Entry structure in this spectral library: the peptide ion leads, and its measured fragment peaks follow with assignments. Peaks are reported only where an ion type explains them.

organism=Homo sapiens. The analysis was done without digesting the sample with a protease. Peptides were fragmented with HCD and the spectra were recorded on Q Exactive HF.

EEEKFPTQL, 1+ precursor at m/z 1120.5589
[
84.08,13 = imm K-NH3
102.06,6 = a1
230.11,7 = internal-TQ
240.14,36 = internal-EK-H2O
242.15,9 = y2-H2O
245.13,5 = internal-FP
258.15,22 = internal-EK
259.09,9 = b2
260.16,18 = y2
309.16,10 = internal-PTQ-H2O
327.17,13 = internal-PTQ
361.21,7 = y3
388.14,18 = b3
405.21,13 = internal-EKF
440.25,8 = y4-H2O
458.26,74 = y4
474.24,6 = internal-FPTQ
498.22,16 = b4-H2O
516.23,30 = b4
605.33,46 = y5
635.31,19 = a5
645.29,86 = b5-H2O
663.30,100 = b5
733.43,11 = y6
760.35,5 = b6
862.47,6 = y7
989.46,6 = b8
1102.55,12 = precursor-H2O
]
Estimated probability: 99%

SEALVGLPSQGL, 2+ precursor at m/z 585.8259
[
84.05,10 = imm E-H2O
86.10,100 = imm L/I
101.07,20 = imm Q
102.06,8 = imm E
132.10,35 = y1
157.13,11 = internal-AL-CO
185.09,16 = internal-PS
185.13,15 = internal-AL
189.09,17 = a2
189.12,23 = y2
216.10,12 = internal-SQ
217.08,49 = b2
270.11,9 = b3-H2O
288.12,74 = b3
295.14,20 = internal-PSQ-H2O
299.17,13 = y3-H2O
300.16,10 = y3-NH3
313.15,22 = internal-PSQ
317.18,17 = y3
370.17,16 = internal-PSQG
373.21,13 = a4
383.19,12 = b4-H2O
387.19,10 = y4-NH3
401.20,22 = b4
483.26,11 = y5-H2O
484.24,10 = y5-NH3
501.27,99 = y5
557.29,9 = b6
]
Estimated probability: 99%